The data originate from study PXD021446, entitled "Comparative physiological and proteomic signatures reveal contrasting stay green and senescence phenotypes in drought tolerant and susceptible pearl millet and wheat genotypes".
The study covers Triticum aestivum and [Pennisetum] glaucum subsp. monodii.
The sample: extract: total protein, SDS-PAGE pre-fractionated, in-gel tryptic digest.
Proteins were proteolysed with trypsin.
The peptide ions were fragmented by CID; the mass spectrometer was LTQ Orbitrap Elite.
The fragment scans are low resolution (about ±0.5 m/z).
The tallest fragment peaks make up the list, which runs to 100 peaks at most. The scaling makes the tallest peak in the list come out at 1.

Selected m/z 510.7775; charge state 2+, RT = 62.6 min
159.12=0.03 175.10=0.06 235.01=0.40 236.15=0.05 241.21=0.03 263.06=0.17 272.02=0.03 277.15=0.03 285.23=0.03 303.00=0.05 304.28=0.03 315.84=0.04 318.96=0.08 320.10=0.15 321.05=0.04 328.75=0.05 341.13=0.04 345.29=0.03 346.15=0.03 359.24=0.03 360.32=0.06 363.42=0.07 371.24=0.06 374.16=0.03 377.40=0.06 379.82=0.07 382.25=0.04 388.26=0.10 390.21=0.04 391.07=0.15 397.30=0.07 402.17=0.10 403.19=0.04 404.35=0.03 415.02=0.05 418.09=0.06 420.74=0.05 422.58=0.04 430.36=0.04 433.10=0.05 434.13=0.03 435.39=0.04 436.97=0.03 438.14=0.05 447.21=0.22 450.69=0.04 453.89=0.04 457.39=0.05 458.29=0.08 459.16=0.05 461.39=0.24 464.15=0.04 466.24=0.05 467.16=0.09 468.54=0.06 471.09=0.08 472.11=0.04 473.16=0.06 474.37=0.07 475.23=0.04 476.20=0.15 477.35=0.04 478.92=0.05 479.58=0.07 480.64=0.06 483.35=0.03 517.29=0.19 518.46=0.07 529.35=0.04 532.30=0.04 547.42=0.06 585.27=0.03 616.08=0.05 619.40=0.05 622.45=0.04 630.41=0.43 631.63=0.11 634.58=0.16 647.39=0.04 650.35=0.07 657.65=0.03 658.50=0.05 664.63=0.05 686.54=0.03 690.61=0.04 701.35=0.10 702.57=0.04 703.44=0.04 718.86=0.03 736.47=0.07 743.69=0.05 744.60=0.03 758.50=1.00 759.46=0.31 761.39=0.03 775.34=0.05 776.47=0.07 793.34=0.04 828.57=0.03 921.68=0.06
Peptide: VYGALDVQR - confident, 99%
PTMs: none; Chemical formula: C45H73N13O14; Error: +0.4 ppm; Matched intensity: 45%; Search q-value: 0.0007; Stretches of unproven order: V7-Q8
Peak labels:
758.50: y7
630.41: y5
235.01: a2
759.46: y7 13C
461.39: y8^2
517.29: y4
263.06: b2
476.20: a5
391.07: b4
320.10: b3
402.17: y3
701.35: y6
518.46: y4 13C
175.10: y1
619.40: b6